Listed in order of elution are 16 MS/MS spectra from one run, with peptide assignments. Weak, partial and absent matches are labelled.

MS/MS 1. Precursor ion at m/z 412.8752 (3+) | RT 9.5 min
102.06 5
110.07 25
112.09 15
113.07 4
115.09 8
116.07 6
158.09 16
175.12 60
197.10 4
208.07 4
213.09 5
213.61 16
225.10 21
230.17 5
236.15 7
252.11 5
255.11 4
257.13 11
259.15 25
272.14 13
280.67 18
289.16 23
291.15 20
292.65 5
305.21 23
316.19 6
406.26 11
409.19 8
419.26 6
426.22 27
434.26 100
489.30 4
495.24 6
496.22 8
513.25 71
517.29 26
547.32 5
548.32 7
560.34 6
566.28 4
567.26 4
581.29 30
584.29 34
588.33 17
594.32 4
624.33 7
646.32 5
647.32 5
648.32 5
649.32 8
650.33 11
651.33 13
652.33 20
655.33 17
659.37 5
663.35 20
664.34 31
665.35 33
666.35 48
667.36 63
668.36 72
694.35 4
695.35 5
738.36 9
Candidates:
1) (+304.21)-EM(+15.99)AASHNR isolated at M+1 | almost certain
Mods: a TMTpro tag on the N-terminus and oxidation on M2; Chemical formula: C43[13C]7H83N15[15N]2O17S; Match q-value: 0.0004; Order taken from the database: none
Peak labels:
102.06: imm E
110.07: imm H
112.09: imm R-17
158.09: y1-17
175.12: y1
197.10: SH-28 internal
213.61: y3(2+)
225.10: SH internal
252.11: HN internal
257.13: y4(2+)
272.14: y2-17
289.16: y2
292.65: y5(2+)
305.21: cleaved tag
406.26: a1
409.19: y3-17
426.22: y3
434.26: b1
495.24: y4-18
496.22: y4-17
513.25: y4
517.29: b2-64
566.28: y5-18
567.26: y5-17
581.29: b2
584.29: y5
588.33: b3-64
624.33: a3
652.33: b3
655.33: y6
659.37: b4-64
738.36: y7-64

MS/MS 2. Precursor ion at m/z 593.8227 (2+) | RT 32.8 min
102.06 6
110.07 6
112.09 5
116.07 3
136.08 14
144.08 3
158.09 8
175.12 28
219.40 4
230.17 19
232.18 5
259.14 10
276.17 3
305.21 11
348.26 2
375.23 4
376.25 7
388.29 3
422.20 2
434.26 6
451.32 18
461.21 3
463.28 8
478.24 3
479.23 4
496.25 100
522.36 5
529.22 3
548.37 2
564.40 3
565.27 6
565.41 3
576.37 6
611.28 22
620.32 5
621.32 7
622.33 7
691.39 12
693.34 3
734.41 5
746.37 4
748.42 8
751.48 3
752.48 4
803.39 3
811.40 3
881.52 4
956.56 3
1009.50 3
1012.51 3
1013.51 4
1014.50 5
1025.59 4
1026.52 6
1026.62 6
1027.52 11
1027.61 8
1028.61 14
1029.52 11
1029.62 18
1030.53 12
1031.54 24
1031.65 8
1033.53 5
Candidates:
1) (+304.21)-ASLN(+0.98)GYTR | almost certain
Mods: a TMTpro tag on the N-terminus and deamidation on N4; Chemical formula: C45[13C]7H84N12[15N]2O17; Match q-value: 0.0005; Order taken from the database: none
Peak labels:
112.09: imm R-17
136.08: imm Y
158.09: y1-17
175.12: y1
259.14: y2-17
276.17: y2
305.21: cleaved tag
348.26: a1
376.25: b1
422.20: y3-17
463.28: b2
478.24: y4-18
479.23: y4-17
496.25: y4
548.37: a3
576.37: b3
611.28: y5
691.39: b4
748.42: b5
811.40: y7

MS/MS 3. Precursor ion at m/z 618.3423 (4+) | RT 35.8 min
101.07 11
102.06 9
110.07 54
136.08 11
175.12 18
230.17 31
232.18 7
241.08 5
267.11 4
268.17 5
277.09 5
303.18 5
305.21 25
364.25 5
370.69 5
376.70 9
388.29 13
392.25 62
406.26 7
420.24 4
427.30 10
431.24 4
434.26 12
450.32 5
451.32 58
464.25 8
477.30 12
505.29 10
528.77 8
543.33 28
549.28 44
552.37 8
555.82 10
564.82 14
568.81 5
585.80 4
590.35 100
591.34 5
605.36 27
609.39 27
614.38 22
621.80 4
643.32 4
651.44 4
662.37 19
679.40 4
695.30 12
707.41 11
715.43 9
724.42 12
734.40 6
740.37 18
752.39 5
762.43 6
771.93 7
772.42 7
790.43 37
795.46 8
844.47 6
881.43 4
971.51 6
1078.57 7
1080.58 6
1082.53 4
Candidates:
1) (+304.21)-EDIQHEADK(+304.21)AN(+0.98)GTK(+304.21) isolated at M+1 | highly likely
Mods: a TMTpro tag on the N-terminus, a TMTpro tag on K9, deamidation on N11 and a TMTpro tag on K14; Chemical formula: C87[13C]21H176N22[15N]6O36; Order taken from the database: A7-D8
Peak labels:
101.07: imm Q
102.06: imm E
110.07: imm H
305.21: cleaved tag
406.26: a1
434.26: b1
451.32: y1
464.25: b5(2+)
528.77: b6(2+)
549.28: b2
552.37: y2
609.39: y3
614.38: y6(2+)
621.80: b8(2+)
662.37: b3
707.41: y8(2+)
724.42: y4
734.40: DK(+304.21)AN(+0.98) internal
762.43: a4
771.93: y9(2+)
790.43: b4
795.46: y5

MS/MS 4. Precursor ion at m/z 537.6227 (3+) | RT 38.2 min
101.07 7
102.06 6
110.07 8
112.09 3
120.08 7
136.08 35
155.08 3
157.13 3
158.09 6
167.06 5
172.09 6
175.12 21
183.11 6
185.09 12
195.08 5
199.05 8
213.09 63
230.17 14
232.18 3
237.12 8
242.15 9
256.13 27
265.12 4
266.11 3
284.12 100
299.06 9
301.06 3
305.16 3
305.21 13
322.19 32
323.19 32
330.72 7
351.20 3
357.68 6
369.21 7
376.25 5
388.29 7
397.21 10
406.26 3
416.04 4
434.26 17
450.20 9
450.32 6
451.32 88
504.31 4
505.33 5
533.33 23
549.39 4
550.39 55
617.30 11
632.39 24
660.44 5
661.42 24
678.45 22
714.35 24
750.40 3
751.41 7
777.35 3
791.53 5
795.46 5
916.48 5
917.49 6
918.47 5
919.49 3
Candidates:
1) (+304.21)-EVVYTPGQQER isolated at M+1 | almost certain
Mods: a TMTpro tag on the N-terminus; Chemical formula: C64[13C]7H113N17[15N]2O23; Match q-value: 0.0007; Order taken from the database: G7-E10
Peak labels:
101.07: imm Q
102.06: imm E
112.09: imm R-17
136.08: imm Y
158.09: y1-17
175.12: y1
256.13: TPG internal
305.21: cleaved tag
357.68: y6(2+)
406.26: a1
434.26: b1
505.33: a2
533.33: b2
617.30: y5
632.39: b3
714.35: y6
795.46: b4

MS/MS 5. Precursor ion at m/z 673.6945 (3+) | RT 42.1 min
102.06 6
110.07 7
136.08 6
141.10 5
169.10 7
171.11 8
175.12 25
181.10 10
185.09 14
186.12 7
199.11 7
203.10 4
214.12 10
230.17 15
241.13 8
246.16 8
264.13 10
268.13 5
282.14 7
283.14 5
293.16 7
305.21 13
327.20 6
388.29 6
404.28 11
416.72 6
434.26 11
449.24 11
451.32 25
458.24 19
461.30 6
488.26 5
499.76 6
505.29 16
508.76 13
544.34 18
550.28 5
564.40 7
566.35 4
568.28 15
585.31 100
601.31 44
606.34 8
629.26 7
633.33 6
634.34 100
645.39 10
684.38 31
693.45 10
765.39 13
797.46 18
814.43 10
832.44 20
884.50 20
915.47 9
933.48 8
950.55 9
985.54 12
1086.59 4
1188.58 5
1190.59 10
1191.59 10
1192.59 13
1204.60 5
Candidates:
1) (+304.21)-EAEPTTTTSLVPANQR | almost certain
Mods: a TMTpro tag on the N-terminus; Chemical formula: C79[13C]7H144N22[15N]2O31; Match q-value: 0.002; Peptide ends: one end was not made by the enzyme; Order taken from the database: P4-T5, A13-Q15
Peak labels:
102.06: imm E
141.10: PA-28 internal
169.10: PA internal
171.11: PT-28 internal
175.12: y1
181.10: PT-18 internal
185.09: TT-18 internal
199.11: PT internal
203.10: TT internal
283.14: PAN internal
293.16: y5(2+)
305.21: cleaved tag
434.26: b1
488.26: y4
505.29: b2
568.28: y5-17
585.31: y5
606.34: a3
634.34: b3
684.38: y6
797.46: y7
814.43: b5-18
832.44: b5
884.50: y8
915.47: b6-18
933.48: b6
985.54: y9
1086.59: y10
1204.60: b9-18

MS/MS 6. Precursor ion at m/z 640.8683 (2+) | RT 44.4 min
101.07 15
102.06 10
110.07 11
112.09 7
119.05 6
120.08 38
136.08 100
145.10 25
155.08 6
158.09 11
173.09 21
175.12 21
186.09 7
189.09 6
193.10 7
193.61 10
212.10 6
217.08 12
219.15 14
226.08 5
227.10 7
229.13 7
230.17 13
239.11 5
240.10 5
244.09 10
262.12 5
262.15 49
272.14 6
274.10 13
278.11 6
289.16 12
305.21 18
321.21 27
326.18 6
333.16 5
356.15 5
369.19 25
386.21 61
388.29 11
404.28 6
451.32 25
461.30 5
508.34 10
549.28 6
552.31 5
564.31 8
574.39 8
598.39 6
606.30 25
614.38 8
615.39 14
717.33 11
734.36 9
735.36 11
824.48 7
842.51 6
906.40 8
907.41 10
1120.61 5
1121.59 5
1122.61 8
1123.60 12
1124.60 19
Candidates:
1) (+304.21)-VGLVTEDSR isolated at M+1 | about even
Peak labels:
102.06: imm E
112.09: imm R-17
158.09: y1-17
175.12: y1
262.15: y2
305.21: cleaved tag
404.28: b1
461.30: b2
574.39: b3

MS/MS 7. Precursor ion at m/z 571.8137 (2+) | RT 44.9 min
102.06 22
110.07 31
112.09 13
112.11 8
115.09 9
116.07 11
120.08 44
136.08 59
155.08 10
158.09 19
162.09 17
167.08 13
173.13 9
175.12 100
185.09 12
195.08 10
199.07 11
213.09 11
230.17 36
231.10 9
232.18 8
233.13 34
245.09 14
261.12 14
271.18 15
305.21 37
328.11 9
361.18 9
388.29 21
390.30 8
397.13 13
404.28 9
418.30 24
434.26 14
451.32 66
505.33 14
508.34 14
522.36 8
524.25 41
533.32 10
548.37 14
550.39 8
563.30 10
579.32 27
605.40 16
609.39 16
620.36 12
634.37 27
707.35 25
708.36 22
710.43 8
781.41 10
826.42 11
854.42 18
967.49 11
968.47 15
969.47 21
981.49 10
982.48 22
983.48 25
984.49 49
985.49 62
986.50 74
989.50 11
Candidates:
1) (+304.21)-EESGFLR isolated at M+1 | highly likely
Mods: a TMTpro tag on the N-terminus; Chemical formula: C44[13C]7H81N11[15N]2O16; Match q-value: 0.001; Order taken from the database: S3-G4
Peak labels:
102.06: imm E
112.09: imm R-17
120.08: imm F
158.09: y1-17
175.12: y1
271.18: y2-17
305.21: cleaved tag
434.26: b1
563.30: b2
579.32: y5
707.35: b4
708.36: y6
826.42: a5
854.42: b5

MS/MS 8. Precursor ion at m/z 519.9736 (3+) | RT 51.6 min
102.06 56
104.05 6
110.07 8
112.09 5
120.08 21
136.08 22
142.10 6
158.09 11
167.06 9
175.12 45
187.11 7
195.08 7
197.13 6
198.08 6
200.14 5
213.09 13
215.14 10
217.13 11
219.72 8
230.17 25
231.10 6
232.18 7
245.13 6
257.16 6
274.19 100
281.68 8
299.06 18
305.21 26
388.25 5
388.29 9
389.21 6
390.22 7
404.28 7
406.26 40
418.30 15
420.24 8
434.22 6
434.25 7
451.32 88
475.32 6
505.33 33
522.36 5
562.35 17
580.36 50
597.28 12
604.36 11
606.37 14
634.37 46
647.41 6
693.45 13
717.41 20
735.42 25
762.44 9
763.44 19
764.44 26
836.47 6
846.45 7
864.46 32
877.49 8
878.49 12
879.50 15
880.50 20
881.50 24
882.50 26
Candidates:
1) (+304.21)-TVETELEK(+304.21) isolated at M+1 | almost certain
Mods: a TMTpro tag on the N-terminus and a TMTpro tag on K8; Chemical formula: C56[13C]14H119N11[15N]4O23; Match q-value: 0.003; Order taken from the database: none
Peak labels:
102.06: imm E
281.68: y2-18(2+)
305.21: cleaved tag
406.26: b1
451.32: y1
505.33: b2
562.35: y2-18
580.36: y2
606.37: a3
634.37: b3
693.45: y3
717.41: b4-18
735.42: b4
846.45: b5-18
864.46: b5

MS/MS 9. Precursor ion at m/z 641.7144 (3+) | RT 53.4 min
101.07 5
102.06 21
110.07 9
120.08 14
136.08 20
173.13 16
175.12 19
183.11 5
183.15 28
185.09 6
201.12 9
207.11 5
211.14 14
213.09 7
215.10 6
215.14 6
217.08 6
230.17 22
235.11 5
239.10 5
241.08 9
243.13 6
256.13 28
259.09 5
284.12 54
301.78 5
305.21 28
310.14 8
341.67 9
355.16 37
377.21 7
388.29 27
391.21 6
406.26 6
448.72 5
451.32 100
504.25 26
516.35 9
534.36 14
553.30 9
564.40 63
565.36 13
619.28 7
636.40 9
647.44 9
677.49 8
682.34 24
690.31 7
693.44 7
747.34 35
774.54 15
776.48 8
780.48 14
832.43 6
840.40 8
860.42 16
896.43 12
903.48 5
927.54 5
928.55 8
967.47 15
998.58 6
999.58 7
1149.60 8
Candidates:
1) K(+304.21)TLEEEDPIIK(+304.21) | highly likely
Mods: a TMTpro tag on K1 and a TMTpro tag on K11; Chemical formula: C74[13C]14H149N15[15N]4O27; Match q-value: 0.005; Order taken from the database: K1-T2, E5-D7
Peak labels:
102.06: imm E
305.21: cleaved tag
451.32: y1
516.35: b2-18
534.36: b2
564.40: y2
647.44: b3
677.49: y3
774.54: y4
776.48: b4
1149.60: b7

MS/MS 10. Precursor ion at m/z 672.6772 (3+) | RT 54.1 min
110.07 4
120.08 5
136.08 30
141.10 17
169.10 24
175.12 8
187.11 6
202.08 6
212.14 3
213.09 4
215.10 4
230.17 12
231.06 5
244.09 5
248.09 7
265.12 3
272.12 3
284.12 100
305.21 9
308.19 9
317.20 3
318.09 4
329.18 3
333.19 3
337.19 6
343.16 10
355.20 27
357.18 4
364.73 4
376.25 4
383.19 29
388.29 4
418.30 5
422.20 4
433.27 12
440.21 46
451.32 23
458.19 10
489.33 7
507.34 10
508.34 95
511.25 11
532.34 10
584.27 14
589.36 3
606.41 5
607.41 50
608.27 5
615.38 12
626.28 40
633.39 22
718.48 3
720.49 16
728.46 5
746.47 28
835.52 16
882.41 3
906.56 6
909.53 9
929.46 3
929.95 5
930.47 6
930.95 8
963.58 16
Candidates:
1) (+304.21)-IAPFDERYEQEASR isolated at M+1 | about even
Peak labels:
120.08: imm F
136.08: imm Y
175.12: y1
305.21: cleaved tag
333.19: y3
418.30: b1
489.33: b2
584.27: y9(2+)

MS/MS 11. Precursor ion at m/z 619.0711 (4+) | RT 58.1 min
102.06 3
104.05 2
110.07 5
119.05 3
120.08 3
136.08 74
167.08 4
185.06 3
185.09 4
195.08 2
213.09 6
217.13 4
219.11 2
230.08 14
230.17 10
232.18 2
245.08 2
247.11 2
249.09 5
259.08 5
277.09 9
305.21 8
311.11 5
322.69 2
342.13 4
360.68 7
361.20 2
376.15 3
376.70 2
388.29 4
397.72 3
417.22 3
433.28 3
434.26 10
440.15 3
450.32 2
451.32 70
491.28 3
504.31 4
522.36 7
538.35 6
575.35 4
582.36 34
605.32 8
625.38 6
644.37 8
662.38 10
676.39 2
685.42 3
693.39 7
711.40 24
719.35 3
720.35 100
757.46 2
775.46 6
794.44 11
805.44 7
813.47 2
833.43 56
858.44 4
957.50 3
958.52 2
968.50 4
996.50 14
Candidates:
1) (+304.21)-QAASLLADEDPDETSSSK(+304.21) isolated at M+1 | almost certain
Mods: a TMTpro tag on the N-terminus and a TMTpro tag on K18; Chemical formula: C91[13C]14H172N22[15N]4O41; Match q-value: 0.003; Order taken from the database: L6-E13, T14-S15
Peak labels:
102.06: imm E
305.21: cleaved tag
433.28: b1
451.32: y1
504.31: b2
538.35: y2
575.35: b3
625.38: y3
644.37: b4-18
662.38: b4
757.46: b5-18
775.46: b5
813.47: y5

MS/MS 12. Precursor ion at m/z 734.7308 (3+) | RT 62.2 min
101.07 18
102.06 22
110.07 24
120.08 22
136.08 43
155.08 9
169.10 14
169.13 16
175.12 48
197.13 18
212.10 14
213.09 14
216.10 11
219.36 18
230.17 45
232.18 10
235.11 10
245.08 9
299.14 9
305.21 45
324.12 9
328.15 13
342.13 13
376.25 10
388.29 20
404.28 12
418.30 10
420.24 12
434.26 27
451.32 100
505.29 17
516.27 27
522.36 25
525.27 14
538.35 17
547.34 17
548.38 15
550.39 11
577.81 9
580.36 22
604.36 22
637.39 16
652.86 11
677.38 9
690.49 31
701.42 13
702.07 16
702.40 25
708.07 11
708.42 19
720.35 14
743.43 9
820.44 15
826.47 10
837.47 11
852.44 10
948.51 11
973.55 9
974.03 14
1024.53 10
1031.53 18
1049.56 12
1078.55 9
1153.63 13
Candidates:
1) (+304.21)-AEVESQTIAMEADAK(+304.21) isolated at M+1 | almost certain
Mods: a TMTpro tag on the N-terminus and a TMTpro tag on K15; Chemical formula: C81[13C]14H159N19[15N]4O33S; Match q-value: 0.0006; Order taken from the database: E4-S5, I8-M10
Peak labels:
101.07: imm Q
102.06: imm E
305.21: cleaved tag
376.25: b1
451.32: y1
505.29: b2
522.36: y2
604.36: b3
637.39: y3
708.42: y4
820.44: b5
837.47: y5
948.51: b6
1031.53: b7-18
1049.56: b7

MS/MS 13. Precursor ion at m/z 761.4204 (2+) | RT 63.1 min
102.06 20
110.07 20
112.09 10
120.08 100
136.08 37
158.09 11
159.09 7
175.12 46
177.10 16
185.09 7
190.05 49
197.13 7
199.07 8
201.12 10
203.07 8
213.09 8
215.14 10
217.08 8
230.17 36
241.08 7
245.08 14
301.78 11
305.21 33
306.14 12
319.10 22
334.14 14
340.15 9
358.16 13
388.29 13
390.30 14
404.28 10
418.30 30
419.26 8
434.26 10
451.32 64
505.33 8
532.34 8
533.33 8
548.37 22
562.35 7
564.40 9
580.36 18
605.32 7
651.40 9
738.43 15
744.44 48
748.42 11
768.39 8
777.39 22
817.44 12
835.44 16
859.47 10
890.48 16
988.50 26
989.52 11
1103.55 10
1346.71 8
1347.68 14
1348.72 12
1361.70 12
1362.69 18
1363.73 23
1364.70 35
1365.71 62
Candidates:
1) (+304.21)-IDEDLLANSAR isolated at M+1 | almost certain
Mods: a TMTpro tag on the N-terminus; Chemical formula: C58[13C]7H110N16[15N]2O23; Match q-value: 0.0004; Order taken from the database: L6-A10
Peak labels:
102.06: imm E
112.09: imm R-17
158.09: y1-17
175.12: y1
305.21: cleaved tag
340.15: EDL-18 internal
358.16: EDL internal
390.30: a1
418.30: b1
505.33: a2
533.33: b2
744.44: y7
777.39: b4
859.47: y8
890.48: b5
988.50: y9
1346.71: b10

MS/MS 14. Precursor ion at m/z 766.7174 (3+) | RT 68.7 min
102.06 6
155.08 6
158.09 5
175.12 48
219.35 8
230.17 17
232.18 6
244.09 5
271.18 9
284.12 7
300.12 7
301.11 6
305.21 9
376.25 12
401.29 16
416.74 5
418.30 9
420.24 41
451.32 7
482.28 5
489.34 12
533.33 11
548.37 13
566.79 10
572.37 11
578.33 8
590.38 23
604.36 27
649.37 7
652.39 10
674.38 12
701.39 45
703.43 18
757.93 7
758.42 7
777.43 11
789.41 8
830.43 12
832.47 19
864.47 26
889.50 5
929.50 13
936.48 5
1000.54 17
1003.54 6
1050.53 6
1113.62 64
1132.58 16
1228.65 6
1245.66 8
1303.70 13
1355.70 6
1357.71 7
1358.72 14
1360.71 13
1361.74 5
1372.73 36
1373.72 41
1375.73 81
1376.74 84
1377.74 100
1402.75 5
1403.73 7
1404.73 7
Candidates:
1) (+304.21)-IC(+57.02)AQINNDEFN(+0.98)GTEIVR | highly likely
Mods: a TMTpro tag on the N-terminus, carbamidomethylation on C2 and deamidation on N11; Chemical formula: C91[13C]7H157N25[15N]2O34S; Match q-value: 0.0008; Order taken from the database: I5-E9, G12-V16
Peak labels:
102.06: imm E
158.09: y1-17
175.12: y1
305.21: cleaved tag
418.30: b1
578.33: b2
649.37: b3
674.38: y6
777.43: b4
789.41: y7
936.48: y8

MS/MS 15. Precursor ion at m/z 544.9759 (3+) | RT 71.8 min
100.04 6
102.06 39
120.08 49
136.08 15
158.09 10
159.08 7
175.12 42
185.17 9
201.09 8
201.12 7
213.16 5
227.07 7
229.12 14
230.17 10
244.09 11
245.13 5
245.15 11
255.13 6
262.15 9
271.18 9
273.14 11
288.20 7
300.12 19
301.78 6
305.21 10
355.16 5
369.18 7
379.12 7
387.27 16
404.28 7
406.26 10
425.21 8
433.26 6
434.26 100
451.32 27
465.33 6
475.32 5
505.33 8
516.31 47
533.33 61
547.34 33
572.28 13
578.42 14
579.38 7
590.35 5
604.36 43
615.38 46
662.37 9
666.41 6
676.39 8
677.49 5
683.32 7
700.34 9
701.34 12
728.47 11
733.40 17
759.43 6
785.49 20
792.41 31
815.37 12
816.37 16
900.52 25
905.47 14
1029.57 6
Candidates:
1) (+304.21)-EVAEN(+0.98)GLVEVLR | almost certain
Mods: a TMTpro tag on the N-terminus and deamidation on N5; Chemical formula: C65[13C]7H122N16[15N]2O24; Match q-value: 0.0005; Order taken from the database: none
Peak labels:
102.06: imm E
158.09: y1-17
175.12: y1
185.17: LV-28 internal
201.09: AE internal
201.12: VE-28 internal
213.16: LV internal
229.12: VE internal
271.18: y2-17
288.20: y2
305.21: cleaved tag
387.27: y3
406.26: a1
434.26: b1
505.33: a2
516.31: y4
533.33: b2
604.36: b3
615.38: y5
728.47: y6
733.40: b4
785.49: y7
900.52: y8

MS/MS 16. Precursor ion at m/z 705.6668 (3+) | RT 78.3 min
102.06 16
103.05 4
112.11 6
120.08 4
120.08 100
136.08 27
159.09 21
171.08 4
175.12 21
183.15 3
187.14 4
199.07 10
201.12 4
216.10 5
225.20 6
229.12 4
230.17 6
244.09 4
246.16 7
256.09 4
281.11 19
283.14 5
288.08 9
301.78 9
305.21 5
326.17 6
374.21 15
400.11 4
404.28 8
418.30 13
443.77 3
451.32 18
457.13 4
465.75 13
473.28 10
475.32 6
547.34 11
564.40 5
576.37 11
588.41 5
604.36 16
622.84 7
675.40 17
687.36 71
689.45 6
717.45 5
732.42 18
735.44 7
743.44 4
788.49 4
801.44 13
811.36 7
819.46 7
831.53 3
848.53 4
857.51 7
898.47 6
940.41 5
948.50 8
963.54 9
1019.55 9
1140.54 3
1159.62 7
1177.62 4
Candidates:
1) (+304.21)-LEGAGSEAGTLWDDGAFD | almost certain
Mods: a TMTpro tag on the N-terminus; Chemical formula: C86[13C]7H136N20[15N]2O34; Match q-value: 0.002; Peptide ends: one end was not made by the enzyme; Order taken from the database: G9-T10, L11-A16, F17-D18
Peak labels:
102.06: imm E
120.08: imm F
159.09: imm W
216.10: AGS internal
244.09: DGA internal
281.11: y2
288.08: DDG internal
305.21: cleaved tag
418.30: b1
547.34: b2
576.37: a3
604.36: b3
675.40: b4
732.42: b5
801.44: b6-18
819.46: b6
948.50: b7
1019.55: b8
1177.62: b10

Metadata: Derived from Arabidopsis thaliana. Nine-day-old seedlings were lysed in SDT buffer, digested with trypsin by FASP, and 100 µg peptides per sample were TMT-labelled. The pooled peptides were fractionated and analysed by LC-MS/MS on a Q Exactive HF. The sample: material: seedlings; medium: MS solid medium. The sample was digested using trypsin. Recorded with HCD fragmentation (instrument: Q Exactive HF).